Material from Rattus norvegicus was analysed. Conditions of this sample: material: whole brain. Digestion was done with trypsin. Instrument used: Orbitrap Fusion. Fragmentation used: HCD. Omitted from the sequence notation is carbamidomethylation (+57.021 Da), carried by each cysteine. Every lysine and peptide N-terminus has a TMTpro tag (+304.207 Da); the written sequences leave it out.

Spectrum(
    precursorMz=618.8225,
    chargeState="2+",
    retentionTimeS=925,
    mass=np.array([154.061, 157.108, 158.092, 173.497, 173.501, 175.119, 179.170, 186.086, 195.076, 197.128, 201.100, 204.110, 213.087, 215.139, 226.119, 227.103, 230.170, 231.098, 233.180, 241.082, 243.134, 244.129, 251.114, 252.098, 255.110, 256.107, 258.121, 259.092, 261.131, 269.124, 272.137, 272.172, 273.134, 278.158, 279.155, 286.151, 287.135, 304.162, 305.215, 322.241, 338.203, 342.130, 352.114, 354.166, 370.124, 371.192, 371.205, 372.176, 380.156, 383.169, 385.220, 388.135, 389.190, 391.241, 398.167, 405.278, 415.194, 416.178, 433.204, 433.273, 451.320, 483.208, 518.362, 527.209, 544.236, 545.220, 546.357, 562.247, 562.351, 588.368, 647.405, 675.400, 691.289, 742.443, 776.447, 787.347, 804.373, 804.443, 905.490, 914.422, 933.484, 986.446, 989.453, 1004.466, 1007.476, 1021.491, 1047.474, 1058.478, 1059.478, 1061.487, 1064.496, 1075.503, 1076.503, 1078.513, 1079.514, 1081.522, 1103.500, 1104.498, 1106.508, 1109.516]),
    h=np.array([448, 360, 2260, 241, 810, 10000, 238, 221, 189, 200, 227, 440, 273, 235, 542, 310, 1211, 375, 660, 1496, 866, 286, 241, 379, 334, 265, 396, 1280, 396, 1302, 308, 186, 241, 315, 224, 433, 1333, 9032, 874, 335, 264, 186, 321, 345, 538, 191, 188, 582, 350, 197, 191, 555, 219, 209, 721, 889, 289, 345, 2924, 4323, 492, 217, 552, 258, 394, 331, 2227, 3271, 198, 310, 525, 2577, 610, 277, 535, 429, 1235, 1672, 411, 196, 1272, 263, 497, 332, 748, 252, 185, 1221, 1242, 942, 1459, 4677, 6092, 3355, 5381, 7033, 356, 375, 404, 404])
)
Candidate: QLEEEER - almost certain
Chemical formula: C45[13C]7H86N12[15N]2O20
Theoretical neutral mass: 1235.6318 Da
Precursor error: -1.1 ppm
Explained intensity: 52%
Bonds covered: 6 of 6
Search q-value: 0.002
Precursor neutral mass: 1235.630 Da
Peaks accounted for: 157.108 y1-H2O, 158.092 y1-NH3, 175.119 y1, 215.139 internal-LE-CO, 231.098 internal-EE-CO, 241.082 internal-EE-H2O, 243.134 internal-LE, 259.092 internal-EE, 286.151 y2-H2O, 287.135 y2-NH3, 304.162 y2, 305.215 whole tag, 354.166 internal-LEE-H2O, 370.124 internal-EEE-H2O, 372.176 internal-LEE, 388.135 internal-EEE, 405.278 a1, 415.194 y3-H2O, 416.178 y3-NH3, 433.204 y3, 433.273 b1, 518.362 a2, 544.236 y4-H2O, 545.220 y4-NH3, 546.357 b2, 562.247 y4, 647.405 a3, 675.400 b3, 691.289 y5, 776.447 a4, 787.347 y6-NH3, 804.373 y6, 804.443 b4, 905.490 a5, 933.484 b5